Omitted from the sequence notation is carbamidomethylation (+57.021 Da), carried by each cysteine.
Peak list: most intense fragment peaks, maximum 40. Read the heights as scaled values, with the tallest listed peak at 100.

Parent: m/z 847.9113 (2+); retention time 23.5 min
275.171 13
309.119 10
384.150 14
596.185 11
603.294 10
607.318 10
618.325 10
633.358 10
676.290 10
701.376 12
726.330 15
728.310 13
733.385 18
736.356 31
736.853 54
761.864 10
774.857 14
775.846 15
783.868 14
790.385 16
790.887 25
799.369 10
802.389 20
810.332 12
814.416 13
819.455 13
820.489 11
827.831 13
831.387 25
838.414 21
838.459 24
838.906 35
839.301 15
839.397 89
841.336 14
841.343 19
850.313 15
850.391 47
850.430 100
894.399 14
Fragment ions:
y13 2+ 790.39
b5 596.19
b7 839.30
b12 2+ 726.33
b13 2+ 774.86
parent-H2O 2+ 838.91
parent-NH3 2+ 839.40
y13 2+ M+1 790.89
Best match: DDSDYKDELLKEPK
Confidence in the match: 90%
Share of listed intensity explained: 26%
Measured neutral mass: 1693.808 Da
Order not fixed by the main ion series: D2-Y5, K6-D7, E8-E12

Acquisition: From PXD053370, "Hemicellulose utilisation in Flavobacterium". The biological material was derived from Flavobacterium sp. F52. Recorded for this sample: material: whole cells; medium: minimal A medium with glucose. The digesting enzyme was trypsin. The spectra were recorded on Orbitrap Fusion.